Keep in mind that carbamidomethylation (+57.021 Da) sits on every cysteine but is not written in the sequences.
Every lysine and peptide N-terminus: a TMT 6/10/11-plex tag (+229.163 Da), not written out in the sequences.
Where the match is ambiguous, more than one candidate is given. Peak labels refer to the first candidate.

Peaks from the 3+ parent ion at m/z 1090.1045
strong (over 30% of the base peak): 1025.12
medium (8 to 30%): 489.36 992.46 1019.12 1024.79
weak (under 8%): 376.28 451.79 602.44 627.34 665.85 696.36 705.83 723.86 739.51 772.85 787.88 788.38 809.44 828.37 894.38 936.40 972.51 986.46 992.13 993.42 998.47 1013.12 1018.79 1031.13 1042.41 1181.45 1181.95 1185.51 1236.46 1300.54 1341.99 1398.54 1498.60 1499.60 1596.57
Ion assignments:
| m/z | ion |
|---|---|
| 376.28 | y1 |
| 489.36 | y2 |
| 602.44 | y3 |
| 739.51 | y4 |
| 451.79 | y5++ |
| 894.38 | y12++ |
| 1042.41 | y14++ |
| 1181.45 | y16++ |
| 627.34 | b3 |
| 1185.51 | b7 |
| 1300.54 | b8 |
| 1596.57 | b10 |
| 665.85 | y9-H3PO4++ |
| 705.83 | y9-H2O++ |
| 787.88 | y11-H3PO4++ |
| 993.42 | y14-H3PO4++ |
| 696.36 | b4-H3PO4 |
| 809.44 | b5-H3PO4 |
| 972.51 | b6-H3PO4 |
| 1498.60 | b10-H3PO4 |
| 788.38 | y11-H3PO4++ isotope |
| 1181.95 | y16++ isotope |
| 1499.60 | b10-H3PO4 isotope |
Putative peptide: SFYS(ph)IYDDT(ph)DEDEDS(ph)DYHILK
ID confidence: probable
Other candidates: none
Chemical formula: C129[13C]8H199N26[15N]2O58P3; Theoretical neutral mass: 3267.2905 Da; Precursor error: +0.4 ppm; Matched intensity: 26%; From protein: Basal complex protein BCP1 (PF3D7_1436200, Q8ILA2); Position in protein: 99-119; Protein's organism: Plasmodium falciparum; Residues the ladder does not order: S1-Y3, S4-I5, Y6-D7, E11-D16

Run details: The sample was sourced from Plasmodium falciparum 3D7. Conditions of this sample: strain: 3D7 DiCre PP7-HA:loxP; material: schizonts (saponin-lysed parasite pellet); medium: RPMI 1640 with Albumax II in human erythrocytes; extract: SMOAC phosphopeptide enrichment, basic reversed-phase fractionation; tmt channels: vehicle (DMSO) vs rapamycin-induced PP7 disruption, 5 each; fraction: fraction 4. Peptides were produced with trypsin as the protease. The peptide ions were fragmented by CID; the mass spectrometer was Orbitrap Eclipse.